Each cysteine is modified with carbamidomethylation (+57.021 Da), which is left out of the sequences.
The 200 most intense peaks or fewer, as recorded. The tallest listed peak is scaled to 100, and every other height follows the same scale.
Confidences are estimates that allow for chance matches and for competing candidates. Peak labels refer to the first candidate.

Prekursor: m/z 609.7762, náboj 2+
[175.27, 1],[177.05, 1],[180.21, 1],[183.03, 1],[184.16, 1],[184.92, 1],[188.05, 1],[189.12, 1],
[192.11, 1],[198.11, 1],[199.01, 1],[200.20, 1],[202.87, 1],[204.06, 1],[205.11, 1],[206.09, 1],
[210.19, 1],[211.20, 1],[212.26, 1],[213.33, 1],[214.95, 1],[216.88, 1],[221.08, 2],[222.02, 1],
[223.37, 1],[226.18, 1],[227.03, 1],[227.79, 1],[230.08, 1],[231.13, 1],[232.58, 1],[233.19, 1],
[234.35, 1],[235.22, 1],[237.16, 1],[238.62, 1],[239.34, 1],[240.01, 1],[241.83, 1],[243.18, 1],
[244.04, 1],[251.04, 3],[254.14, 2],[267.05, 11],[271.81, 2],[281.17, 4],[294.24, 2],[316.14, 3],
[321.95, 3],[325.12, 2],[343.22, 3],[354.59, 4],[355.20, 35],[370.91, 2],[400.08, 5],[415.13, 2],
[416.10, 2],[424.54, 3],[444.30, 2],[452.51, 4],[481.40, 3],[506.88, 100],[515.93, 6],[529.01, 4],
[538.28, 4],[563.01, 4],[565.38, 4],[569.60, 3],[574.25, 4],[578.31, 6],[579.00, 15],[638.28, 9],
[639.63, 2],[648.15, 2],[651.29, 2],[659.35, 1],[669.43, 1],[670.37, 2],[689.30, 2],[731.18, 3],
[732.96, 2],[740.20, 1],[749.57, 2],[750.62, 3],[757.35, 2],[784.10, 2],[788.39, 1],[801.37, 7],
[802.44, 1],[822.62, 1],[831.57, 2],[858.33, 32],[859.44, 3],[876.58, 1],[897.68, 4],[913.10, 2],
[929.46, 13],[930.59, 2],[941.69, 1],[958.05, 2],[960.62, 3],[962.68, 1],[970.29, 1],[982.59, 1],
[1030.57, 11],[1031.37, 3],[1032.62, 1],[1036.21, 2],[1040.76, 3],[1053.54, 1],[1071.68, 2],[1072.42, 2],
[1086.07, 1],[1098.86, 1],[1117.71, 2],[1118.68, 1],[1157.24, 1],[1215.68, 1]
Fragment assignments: 638.28 y5, 801.37 y6 +Y, 858.33 y7 +G, 929.46 y8 +A, 1030.57 y9 +T, 515.93 y9++, 506.88 y9-H2O++, 343.22 b4-H2O, 400.08 b5-H2O, 802.44 y6 isotope, 859.44 y7 isotope, 930.59 y8 isotope
Proposed sequence: TSTAGYWSSMK, 99%
Mods: none | Calculated mass: 1217.5387 Da | Error: -0.7 ppm | Share of listed intensity explained: 47% | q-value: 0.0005 | Observed mass: 1217.538 Da | Residues whose order the peaks leave open: T1-S2, W7-K11

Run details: The sample originates from Bacillus subtilis subsp. subtilis str. 168. The study looks for new ribosome rescue factors in Bacillus subtilis and identifies YlmH as a ribosome-associated quality control factor. Proteomics of anti-FLAG pull-downs (YlmH-FLAG, other tagged proteins and an untagged control) confirmed that YlmH co-purifies with 50S ribosomal subunit proteins. Sample conditions: strain: 168; material: cells; medium: LB; extract: anti-FLAG affinity pull-down, in-gel tryptic digest. The proteins had been digested by trypsin. The spectra were recorded on Q Exactive Plus. Fragment tolerance: 0.5 m/z.